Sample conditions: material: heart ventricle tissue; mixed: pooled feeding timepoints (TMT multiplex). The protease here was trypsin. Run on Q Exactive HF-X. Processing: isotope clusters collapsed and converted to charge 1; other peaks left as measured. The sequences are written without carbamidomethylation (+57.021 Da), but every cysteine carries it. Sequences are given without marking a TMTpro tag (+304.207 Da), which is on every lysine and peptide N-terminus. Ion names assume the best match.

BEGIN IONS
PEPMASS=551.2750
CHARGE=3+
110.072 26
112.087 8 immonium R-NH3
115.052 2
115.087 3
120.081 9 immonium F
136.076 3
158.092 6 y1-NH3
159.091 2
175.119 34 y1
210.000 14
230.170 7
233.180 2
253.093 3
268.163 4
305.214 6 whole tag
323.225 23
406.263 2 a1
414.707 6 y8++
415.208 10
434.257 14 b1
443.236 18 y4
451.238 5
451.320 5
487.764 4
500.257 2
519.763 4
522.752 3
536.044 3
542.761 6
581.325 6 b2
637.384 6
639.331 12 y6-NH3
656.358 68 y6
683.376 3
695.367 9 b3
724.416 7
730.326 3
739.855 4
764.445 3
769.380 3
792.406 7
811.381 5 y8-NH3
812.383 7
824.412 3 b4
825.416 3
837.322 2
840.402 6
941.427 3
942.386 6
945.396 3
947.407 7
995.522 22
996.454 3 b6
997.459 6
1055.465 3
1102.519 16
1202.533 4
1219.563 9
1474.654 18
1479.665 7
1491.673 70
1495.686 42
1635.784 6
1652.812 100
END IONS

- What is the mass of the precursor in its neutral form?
  The calculation (m/z − 1.00728) × 3 returns 1650.803 Da.

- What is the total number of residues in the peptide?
  A total of 12 residues.

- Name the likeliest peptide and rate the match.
  EFNEGDGRGPNR (confident, 99%)